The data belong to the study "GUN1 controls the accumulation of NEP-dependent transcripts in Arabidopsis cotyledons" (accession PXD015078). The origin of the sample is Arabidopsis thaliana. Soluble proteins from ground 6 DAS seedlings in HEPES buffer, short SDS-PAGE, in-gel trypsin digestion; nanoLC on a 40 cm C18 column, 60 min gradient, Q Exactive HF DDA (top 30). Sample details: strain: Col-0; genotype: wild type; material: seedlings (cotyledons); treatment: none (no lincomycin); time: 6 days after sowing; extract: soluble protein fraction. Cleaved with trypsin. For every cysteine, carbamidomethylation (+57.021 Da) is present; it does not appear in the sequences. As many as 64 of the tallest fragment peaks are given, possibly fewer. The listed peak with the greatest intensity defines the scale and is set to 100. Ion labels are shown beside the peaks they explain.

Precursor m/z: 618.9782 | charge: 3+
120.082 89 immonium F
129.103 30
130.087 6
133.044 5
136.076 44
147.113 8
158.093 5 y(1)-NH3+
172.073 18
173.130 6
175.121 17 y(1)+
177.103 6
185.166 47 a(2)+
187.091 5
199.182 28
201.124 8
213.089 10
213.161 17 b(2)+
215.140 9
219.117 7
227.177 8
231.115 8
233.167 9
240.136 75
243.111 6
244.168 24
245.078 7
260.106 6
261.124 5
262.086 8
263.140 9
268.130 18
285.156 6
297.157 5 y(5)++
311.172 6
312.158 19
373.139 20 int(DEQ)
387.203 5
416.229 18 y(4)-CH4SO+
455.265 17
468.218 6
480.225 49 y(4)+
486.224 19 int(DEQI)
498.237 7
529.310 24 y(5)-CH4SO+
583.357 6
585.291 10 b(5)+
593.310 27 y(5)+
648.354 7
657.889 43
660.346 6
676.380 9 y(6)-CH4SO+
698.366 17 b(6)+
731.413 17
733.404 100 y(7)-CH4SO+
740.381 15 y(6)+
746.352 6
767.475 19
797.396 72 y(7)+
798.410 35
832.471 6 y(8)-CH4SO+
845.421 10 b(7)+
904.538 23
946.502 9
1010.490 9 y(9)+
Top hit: LVDEQIM(ox)NVGFISM(ox)AR
ID confidence: very high
Also possible: none
Mods: oxidation on M7 and oxidation on M14
Formula: C79H131N21O26S2
Theoretical neutral mass: 1853.9016 Da
Precursor error: +6.0 ppm
Explained intensity: 49%
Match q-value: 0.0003
Neutral mass: 1853.913 Da
Order not fixed by the main ion series: L1-V2, D3-Q5, N8-V9, S13-A15